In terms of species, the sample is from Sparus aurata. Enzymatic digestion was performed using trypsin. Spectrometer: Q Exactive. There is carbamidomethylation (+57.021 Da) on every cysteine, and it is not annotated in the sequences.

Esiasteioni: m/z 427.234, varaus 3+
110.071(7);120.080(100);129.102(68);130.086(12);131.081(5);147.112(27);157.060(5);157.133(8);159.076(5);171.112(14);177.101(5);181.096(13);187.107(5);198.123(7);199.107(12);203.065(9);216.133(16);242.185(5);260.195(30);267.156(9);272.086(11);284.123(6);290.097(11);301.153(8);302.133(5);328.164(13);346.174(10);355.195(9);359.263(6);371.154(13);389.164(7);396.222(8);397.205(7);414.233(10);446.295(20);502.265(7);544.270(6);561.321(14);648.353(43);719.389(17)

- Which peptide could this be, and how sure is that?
  SKPTFASDSVLK
Certainty: confident
Could also be: none

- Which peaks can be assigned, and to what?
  [(120.080, "imm. F"), (129.102, "y1-H2O+"), (130.086, "y1-NH3+"), (131.081, "int AS-CO"), (147.112, "y1+"), (159.076, "int AS"), (187.107, "int SV"), (198.123, "b2-H2O+"), (199.107, "b2-NH3+"), (203.065, "int SD"), (216.133, "b2+"), (242.185, "y2-H2O+"), (260.195, "y2+"), (272.086, "int SDS-H2O"), (284.123, "int DSV-H2O"), (290.097, "int SDS"), (302.133, "int DSV"), (328.164, "int PTF-H2O"), (346.174, "int PTF"), (359.263, "y3+"), (389.164, "int SDSV"), (396.222, "b4-H2O+"), (397.205, "b4-NH3+"), (414.233, "b4+"), (446.295, "y4+"), (544.270, "b5-NH3+"), (561.321, "y5+"), (648.353, "y6+"), (719.389, "y7+")]